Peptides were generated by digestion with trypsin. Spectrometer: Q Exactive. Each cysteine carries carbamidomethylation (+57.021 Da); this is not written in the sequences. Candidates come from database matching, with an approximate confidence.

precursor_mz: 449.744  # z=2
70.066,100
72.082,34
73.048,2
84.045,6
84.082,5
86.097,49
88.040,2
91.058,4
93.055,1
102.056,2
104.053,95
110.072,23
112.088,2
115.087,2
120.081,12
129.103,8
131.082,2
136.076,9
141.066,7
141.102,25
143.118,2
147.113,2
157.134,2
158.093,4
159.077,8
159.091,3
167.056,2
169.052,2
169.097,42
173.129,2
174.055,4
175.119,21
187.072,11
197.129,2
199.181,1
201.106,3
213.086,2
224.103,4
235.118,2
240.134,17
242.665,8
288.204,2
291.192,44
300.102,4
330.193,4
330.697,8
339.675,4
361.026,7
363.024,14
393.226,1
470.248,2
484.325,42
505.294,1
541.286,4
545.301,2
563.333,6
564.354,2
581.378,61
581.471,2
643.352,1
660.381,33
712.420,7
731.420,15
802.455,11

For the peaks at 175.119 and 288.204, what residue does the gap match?
The distance between the peaks is 113.085, which fits the residue mass of leucine or isoleucine (L/I), 113.084.

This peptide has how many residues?
8 residues.

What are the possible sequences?
ADMPPVLR
Confidence in the match: 0.99

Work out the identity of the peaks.
175.12 is y1; 288.20 is y2; 484.33 is y4; 242.67 is y4 2+; 581.38 is y5; 291.19 is y5 2+; 712.42 is y6; 187.07 is b2; 158.09 is y1-NH3; 564.35 is y5-NH3; 300.10 is b3-H2O; 159.08 is a2; 197.13 is int(PV); 70.07 is imm P; 72.08 is imm V; 86.10 is imm L/I; 88.04 is imm D; 104.05 is imm M; 112.09 is imm R-NH3

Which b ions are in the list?
b2.

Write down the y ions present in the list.
y1, y2, y4, y5 and y6.

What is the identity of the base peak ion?
m/z: 70.066 | Ion: imm P | Description: the immonium ion of proline

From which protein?
Lipoyl synthase (lipA, A1B1T3), residues 2 to 9.